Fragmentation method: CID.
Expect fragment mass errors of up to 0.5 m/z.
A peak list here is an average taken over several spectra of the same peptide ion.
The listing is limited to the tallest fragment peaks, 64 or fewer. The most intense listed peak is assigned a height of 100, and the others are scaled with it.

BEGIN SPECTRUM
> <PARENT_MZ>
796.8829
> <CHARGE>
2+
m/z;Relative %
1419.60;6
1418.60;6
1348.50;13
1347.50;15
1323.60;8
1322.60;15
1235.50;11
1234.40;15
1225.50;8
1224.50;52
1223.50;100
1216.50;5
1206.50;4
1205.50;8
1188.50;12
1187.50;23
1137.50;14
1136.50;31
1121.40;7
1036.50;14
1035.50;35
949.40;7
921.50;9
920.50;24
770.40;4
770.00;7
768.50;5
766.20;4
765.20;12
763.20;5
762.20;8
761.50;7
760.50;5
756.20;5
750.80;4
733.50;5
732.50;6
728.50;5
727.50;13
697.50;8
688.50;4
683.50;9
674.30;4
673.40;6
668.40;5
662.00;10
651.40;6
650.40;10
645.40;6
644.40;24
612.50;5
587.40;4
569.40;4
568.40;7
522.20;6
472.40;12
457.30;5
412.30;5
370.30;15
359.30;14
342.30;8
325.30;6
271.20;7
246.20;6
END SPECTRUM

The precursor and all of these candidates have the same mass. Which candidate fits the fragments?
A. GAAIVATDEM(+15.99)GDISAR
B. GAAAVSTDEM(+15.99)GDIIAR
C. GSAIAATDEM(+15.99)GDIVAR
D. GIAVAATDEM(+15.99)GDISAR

B (GAAAVSTDEM(+15.99)GDIIAR).

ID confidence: confident
Interpreted peaks:
mz,ion
1223.50,y11
1224.50,y11 iso1
1035.50,y9
1136.50,y10
644.40,y6
920.50,y8
1347.50,b14
1234.40,b13
370.30,b5
1322.60,y12
1036.50,y9 iso1
359.30,y3
1137.50,y10 iso1
1348.50,b14 iso1
472.40,y4
1235.50,b13 iso1
662.00,y12++
921.50,y8 iso1
1205.50,y11-H2O
697.50,y13++
342.30,a5 or y3-NH3
1323.60,y12 iso1
1121.40,b12
271.20,b4
949.40,b10
1419.60,b15 iso1
1418.60,b15
246.20,y2
673.40,b8
457.30,b6
768.50,y15++
1216.50,b13-H2O
612.50,y11++
587.40,y5